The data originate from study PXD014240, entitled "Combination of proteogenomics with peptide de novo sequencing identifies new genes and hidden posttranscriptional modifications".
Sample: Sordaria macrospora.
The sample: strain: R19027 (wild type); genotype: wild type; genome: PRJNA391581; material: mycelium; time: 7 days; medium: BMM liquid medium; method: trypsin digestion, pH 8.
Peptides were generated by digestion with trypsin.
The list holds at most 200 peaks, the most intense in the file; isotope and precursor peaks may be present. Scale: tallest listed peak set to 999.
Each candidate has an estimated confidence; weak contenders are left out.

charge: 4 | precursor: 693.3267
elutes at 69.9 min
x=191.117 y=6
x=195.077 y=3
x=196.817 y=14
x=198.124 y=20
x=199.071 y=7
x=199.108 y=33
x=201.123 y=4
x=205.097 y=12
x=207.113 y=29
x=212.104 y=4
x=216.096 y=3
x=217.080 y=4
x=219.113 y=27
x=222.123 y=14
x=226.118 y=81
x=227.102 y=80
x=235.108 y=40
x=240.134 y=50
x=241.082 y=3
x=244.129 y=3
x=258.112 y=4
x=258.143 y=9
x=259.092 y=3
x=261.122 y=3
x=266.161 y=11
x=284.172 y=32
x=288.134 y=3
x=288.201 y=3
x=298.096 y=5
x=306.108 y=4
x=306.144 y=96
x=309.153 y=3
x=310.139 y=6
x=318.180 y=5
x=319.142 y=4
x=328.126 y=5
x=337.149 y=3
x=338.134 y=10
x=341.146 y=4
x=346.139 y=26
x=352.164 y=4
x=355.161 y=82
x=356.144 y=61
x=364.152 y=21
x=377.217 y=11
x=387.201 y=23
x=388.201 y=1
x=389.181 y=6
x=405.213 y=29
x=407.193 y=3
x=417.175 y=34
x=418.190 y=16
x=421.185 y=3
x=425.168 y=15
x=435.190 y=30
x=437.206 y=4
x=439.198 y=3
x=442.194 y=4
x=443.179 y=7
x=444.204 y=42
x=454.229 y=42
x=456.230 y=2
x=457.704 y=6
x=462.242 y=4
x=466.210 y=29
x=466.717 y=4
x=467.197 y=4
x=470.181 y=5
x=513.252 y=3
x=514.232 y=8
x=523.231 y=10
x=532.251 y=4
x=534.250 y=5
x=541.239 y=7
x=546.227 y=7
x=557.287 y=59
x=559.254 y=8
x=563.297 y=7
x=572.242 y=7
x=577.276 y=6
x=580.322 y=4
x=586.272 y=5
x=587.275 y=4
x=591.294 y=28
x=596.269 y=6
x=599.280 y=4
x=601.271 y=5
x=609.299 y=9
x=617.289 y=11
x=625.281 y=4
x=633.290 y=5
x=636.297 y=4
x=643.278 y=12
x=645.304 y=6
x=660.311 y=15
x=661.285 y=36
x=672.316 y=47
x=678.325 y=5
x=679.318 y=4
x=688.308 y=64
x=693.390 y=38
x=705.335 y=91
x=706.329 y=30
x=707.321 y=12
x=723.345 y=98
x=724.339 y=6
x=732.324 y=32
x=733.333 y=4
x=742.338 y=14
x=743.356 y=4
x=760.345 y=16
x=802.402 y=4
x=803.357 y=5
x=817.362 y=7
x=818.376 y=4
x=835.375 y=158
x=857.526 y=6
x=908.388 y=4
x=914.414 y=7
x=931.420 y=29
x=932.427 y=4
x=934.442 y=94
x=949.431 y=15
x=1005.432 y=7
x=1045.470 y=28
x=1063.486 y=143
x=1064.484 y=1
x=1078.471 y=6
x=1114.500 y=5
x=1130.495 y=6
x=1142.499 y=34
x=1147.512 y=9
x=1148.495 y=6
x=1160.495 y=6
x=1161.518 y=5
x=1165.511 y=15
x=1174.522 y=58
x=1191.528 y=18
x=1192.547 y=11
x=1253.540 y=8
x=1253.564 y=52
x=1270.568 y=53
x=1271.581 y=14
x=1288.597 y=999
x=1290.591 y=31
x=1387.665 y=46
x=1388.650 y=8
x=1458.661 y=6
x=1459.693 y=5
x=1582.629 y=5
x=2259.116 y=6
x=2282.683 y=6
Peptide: EKFGFNPEESFAVPQEVYDLC(+57.02)HK [0.99]
Precursor mass error: +1.2 ppm
Explained intensity: 82%
Cleavages seen: 18 of 22
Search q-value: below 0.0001
Neutral mass: 2769.278 Da
Residues whose order the peaks leave open: E1-K2, P7-E8, F11-A12, H22-K23
Fragment ions: y2 at 284.17, y3 at 444.20, y4 at 557.29, y5 at 672.32, y6 at 835.38, y6^2+ at 418.19, y7 at 934.44, y8 at 1063.49, y8^2+ at 532.25, y8^3+ at 355.16, y9 at 1191.53, y9^2+ at 596.27, y10 at 1288.60, y11 at 1387.67, b2 at 258.14, b3 at 405.21, b4 at 462.24, b5 at 609.30, b6 at 723.35, b8 at 949.43, b9 at 1078.47, b10 at 1165.51, y2-H2O at 266.16, y6-H2O at 817.36, y8-H2O at 1045.47, y9-NH3 at 1174.52, y10-H2O at 1270.57, y10-NH3^2+ at 636.30, b2-H2O at 240.13, b3-H2O at 387.20, b5-H2O at 591.29, b6-H2O at 705.34, b6-NH3 at 706.33, b8-H2O at 931.42, b8-H2O^2+ at 466.21, b8-NH3^2+ at 466.72, b10-H2O at 1147.51, b10-NH3 at 1148.50, a3 at 377.22, internal-FA-CO at 191.12, internal-PQ-CO at 198.12, internal-ES-H2O at 199.07, internal-PE-CO at 199.11, internal-FG at 205.10, internal-SF-CO at 207.11, internal-NP at 212.10, internal-ES at 217.08, internal-FA at 219.11, internal-PQ at 226.12, internal-PE at 227.10, internal-SF at 235.11, internal-EE-H2O at 241.08, internal-EE at 259.09, internal-SFA-H2O at 288.13, internal-C(+57.02)H at 298.10, internal-SFA at 306.14, internal-FAV at 318.18, internal-PEE-H2O at 338.13, internal-NPE at 341.15, internal-ESF-H2O at 346.14, internal-FGF at 352.16, internal-PEE at 356.14, internal-ESF at 364.15, internal-ESFA at 435.19, internal-PEES at 443.18, internal-VPQE at 454.23, internal-PQEVY at 617.29, internal-PEESFA at 661.29, internal-PQEVYD at 732.32, b3-H2O iso1 at 388.20, internal-PQEVYD iso1 at 733.33, b8-H2O iso1 at 932.43, y8 iso1 at 1064.48, y10-H2O iso1 at 1271.58